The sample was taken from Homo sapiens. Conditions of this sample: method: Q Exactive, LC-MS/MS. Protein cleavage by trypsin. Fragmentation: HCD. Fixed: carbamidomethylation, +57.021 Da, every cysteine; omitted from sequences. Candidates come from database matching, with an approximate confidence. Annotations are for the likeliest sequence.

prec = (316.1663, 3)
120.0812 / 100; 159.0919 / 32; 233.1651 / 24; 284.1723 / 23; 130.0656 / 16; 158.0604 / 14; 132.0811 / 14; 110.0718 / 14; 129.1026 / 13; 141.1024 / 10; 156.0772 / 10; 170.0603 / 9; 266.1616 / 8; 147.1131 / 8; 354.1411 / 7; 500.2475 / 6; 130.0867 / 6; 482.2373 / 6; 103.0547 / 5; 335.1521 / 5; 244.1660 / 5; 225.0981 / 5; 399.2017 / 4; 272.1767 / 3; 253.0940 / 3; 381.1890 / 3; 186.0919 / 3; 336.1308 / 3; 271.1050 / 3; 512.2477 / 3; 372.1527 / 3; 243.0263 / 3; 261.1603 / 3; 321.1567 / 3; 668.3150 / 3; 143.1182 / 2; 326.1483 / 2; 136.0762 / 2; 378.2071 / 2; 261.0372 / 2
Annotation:
120.0812  immonium F
159.0919  immonium W
233.1651  a2
284.1723  y2
110.0718  immonium H
129.1026  y1-H2O
266.1616  y2-H2O
147.1131  y1
354.1411  internal TN[Deamidated]H
500.2475  y4
130.0867  y1-NH3
482.2373  y4-H2O
335.1521  y5-NH3^2+
225.0981  internal N[Deamidated]H-CO
399.2017  y3
253.0940  internal N[Deamidated]H
381.1890  y3-H2O
336.1308  internal TN[Deamidated]H-H2O
261.1603  b2
668.3150  y5-H2O
Proposed peptide: FIWTN[Deamidated]HK
Chance of being right: 99%
Modified residues: deamidation on N5; Elemental formula: C46H63N11O11; Calculated monoisotopic mass: 945.4709 Da; Mass error: +6.6 ppm; Explained intensity: 71%; Cleavages seen: 5 of 6; Protein match: NADH dehydrogenase [ubiquinone] 1 alpha subcomplex subunit 12 (NDUFA12, Q9UI09); Position in protein: 108-114; Organism: Homo sapiens